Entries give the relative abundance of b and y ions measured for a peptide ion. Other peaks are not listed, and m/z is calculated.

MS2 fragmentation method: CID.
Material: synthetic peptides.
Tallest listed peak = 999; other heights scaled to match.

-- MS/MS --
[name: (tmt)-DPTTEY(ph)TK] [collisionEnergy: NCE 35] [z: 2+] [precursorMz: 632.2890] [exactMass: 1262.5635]
#         Ion m/z   Relative  assignment
=======================================
1         248.16    220       y2
2         310.62    10        y4^2
3         345.20    999       b1
4         361.14    30        y5^2
5         442.25    70        b2
6         460.19    110       y7^2
7         491.19    390       y3
8         543.30    300       b3
9         620.23    170       y4
10        644.35    110       b4
11        721.28    90        y5
12        773.39    529       b5
13        822.33    40        y6
14        919.38    999       y7
15        1016.42   290       b6
16        1117.47   110       b7

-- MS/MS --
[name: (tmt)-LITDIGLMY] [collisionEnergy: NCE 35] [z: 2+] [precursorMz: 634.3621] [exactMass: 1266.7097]
#         Ion m/z   Relative  assignment
=======================================
1         313.12    303       y2
2         426.21    13        y3
3         456.34    25        b2
4         483.23    63        y4
5         557.39    13        b3
6         596.31    25        y5
7         672.41    38        b4
8         785.50    126       b5
9         812.39    13        y7
10        842.52    215       b6
11        955.60    999       b7
12        1086.64   51        b8

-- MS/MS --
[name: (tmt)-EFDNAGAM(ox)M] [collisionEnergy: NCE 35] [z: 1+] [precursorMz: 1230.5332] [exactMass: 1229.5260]
#         Ion m/z   Relative  assignment
=======================================
1         359.21    30        b1
2         506.28    80        b2
3         621.31    999       b3
4         735.35    310       b4
5         806.39    470       b5
6         863.41    310       b6
7         872.33    30        y8
8         934.45    819       b7
9         1081.48   460       b8

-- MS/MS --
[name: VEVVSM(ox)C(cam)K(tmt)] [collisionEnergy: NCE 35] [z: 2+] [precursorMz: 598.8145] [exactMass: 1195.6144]
#         Ion m/z   Relative  assignment
=======================================
1         229.12    289       b2
2         328.19    434       b3
3         376.28    408       y1
4         385.69    302       y4^2
5         427.26    263       b4
6         435.22    145       y5^2
7         484.76    999       y6^2
8         514.29    131       b5
9         536.31    460       y2
10        549.28    26        y7^2
11        661.32    171       b6
12        683.34    250       y3
13        770.37    683       y4
14        821.35    145       b7
15        869.44    302       y5
16        968.51    79        y6

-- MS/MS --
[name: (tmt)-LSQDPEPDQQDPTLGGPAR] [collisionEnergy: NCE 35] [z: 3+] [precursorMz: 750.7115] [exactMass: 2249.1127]
#         Ion m/z   Relative  assignment
=======================================
1         229.13    10        y5^2
2         343.21    100       y3
3         384.72    100       y8^2
4         400.23    130       y4
5         430.29    50        b2
6         442.24    50        y9^2
7         457.25    330       y5
8         506.26    100       y10^2
9         558.34    60        b3
10        570.34    130       y6
11        627.81    100       y12^2
12        671.38    170       y7
13        673.37    360       b4
14        676.33    999       y13^2
15        768.44    300       y8
16        770.42    60        b5
17        789.38    170       y15^2
18        846.89    60        y16^2
19        883.46    330       y9
20        899.47    999       b6
21        910.92    140       y17^2
22        996.52    30        b7
23        1011.52   150       y10
24        1111.55   50        b8
25        1139.58   30        y11
26        1239.61   30        b9
27        1254.61   40        y12
28        1351.66   50        y13
29        1367.66   20        b10
30        1482.69   80        b11

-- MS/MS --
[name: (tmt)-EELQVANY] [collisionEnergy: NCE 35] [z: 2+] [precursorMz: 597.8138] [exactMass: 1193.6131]
#         Ion m/z   Relative  assignment
=======================================
1         182.08    27        y1
2         296.12    438       y2
3         359.21    27        b1
4         367.16    260       y3
5         466.23    219       y4
6         488.26    151       b2
7         601.34    27        b3
8         707.37    68        y6
9         729.40    876       b4
10        828.47    903       b5
11        899.50    999       b6
12        1013.55   123       b7

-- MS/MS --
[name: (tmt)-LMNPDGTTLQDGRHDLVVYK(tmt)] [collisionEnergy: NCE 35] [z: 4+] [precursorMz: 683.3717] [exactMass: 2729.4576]
#         Ion m/z   Relative  assignment
=======================================
1         270.17    20        y2^2
2         319.71    20        y3^2
3         343.25    30        b1
4         369.24    30        y4^2
5         376.28    260       y1
6         439.26    10        y9^3
7         474.29    60        b2
8         477.60    10        y10^3
9         483.30    10        y6^2
10        520.29    20        y11^3
11        539.34    689       y2
12        551.83    20        y7^2
13        557.98    40        y12^3
14        588.34    180       b3
15        589.30    90        b14^3
16        591.67    80        y13^3
17        625.35    70        y14^3
18        627.64    779       b15^3
19        638.41    999       y3
20        644.36    130       y15^3
21        658.39    210       y9^2
22        665.34    959       b16^3
23        698.36    969       b17^3
24        715.05    70        y17^3
25        715.90    110       y10^2
26        731.38    599       b18^3
27        737.48    250       y4
28        753.06    20        y18^3
29        779.93    300       y11^2
30        785.74    180       b19^3
31        796.74    30        y19^3
32        800.42    170       b5
33        814.92    80        b13^2
34        836.47    130       y12^2
35        850.56    230       y5
36        857.44    60        b6
37        883.45    80        b14^2
38        887.00    140       y13^2
39        937.52    50        y14^2
40        940.96    70        b15^2
41        958.49    50        b7
42        965.59    60        y6
43        997.50    70        b16^2
44        1023.54   30        y16^2
45        1047.04   40        b17^2
46        1059.53   40        b8
47        1072.07   10        y17^2
48        1096.57   20        b18^2
49        1172.62   10        b9

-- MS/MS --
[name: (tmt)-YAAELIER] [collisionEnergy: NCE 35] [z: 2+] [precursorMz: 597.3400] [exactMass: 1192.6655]
#         Ion m/z   Relative  assignment
=======================================
1         175.12    150       y1
2         304.16    50        y2
3         365.71    30        y6^2
4         393.23    280       b1
5         401.23    30        y7^2
6         417.25    40        y3
7         464.27    190       b2
8         530.33    759       y4
9         535.31    230       b3
10        659.37    90        y5
11        664.35    999       b4
12        730.41    230       y6
13        777.43    849       b5
14        801.45    509       y7
15        890.52    509       b6
16        1019.56   679       b7